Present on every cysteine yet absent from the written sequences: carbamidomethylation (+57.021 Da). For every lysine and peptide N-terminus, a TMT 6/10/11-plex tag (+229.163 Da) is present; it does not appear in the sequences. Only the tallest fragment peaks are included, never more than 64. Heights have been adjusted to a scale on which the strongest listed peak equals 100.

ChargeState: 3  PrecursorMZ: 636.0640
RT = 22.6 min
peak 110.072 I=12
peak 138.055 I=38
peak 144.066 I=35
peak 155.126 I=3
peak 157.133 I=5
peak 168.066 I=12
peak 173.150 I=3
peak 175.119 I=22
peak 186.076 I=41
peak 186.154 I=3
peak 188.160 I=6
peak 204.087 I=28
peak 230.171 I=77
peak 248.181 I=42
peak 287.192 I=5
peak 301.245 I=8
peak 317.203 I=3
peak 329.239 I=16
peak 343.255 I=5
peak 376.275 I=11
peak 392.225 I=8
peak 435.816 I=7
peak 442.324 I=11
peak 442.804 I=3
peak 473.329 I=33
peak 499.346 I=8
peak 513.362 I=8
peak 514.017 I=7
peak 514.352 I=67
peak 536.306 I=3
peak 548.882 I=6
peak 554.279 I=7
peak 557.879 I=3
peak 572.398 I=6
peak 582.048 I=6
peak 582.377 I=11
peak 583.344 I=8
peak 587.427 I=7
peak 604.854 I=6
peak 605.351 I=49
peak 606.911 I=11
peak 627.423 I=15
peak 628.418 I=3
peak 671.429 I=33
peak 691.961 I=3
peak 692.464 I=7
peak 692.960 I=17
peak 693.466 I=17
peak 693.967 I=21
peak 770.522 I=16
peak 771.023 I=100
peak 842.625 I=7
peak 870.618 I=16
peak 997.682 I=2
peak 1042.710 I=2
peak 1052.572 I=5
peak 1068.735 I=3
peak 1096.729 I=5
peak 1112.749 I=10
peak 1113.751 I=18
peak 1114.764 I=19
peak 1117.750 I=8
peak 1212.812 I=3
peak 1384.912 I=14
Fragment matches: y1 +K 376.275 | y2 +P 473.329 | y4 +PT 671.429 | y7 +LAK 1212.812 | y7²⁺ 606.911 | b1 +V 329.239 | b2 +L 442.324 | b3 +A 513.362 | b4 +K 870.618 | b4²⁺ 435.816 | a1 301.245 | a4 842.625 | ox HexNAc fragment 138.055 | ox HexNAc fragment 144.066 | ox HexNAc-2H2O 168.066 | ox HexNAc-H2O 186.076 | ox HexNAc 204.087 | Y0³⁺ 514.352 | Y1³⁺ 582.048 | Y0²⁺ 771.023 | tag ion 230.171 | Y1³⁺ iso1 582.377
Putative peptide: VLAKPT[+365.1322]PK (probable, 90%)
Mods: O-linked sugar of composition HexNAc1Hex1 on T6
Elemental formula: C78[13C]12H155N14[15N]3O26
Calculated mass: 1905.1643 Da
Backbone bonds with an ion: 6 of 7
Taxon: Homo sapiens
Observed mass: 1905.170 Da
Order not fixed by the main ion series: P5-T6

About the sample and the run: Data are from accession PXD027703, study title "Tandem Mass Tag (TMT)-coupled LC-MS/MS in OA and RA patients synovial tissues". The sample is from Homo sapiens. Synovial tissue lysed in SDT buffer (SDS, Tris, DTT), trypsin digestion, TMT labelling, high pH reversed-phase fractionation into fractions, LC-MS/MS on Q Exactive. The sample: run type: fraction series; material: synovial tissue; mixed groups: rheumatoid arthritis pools and osteoarthritis pools; extract: high pH reversed-phase peptide fraction. The protein sample was treated with trypsin for digestion. Acquisition details: instrument Q Exactive, fragmentation HCD.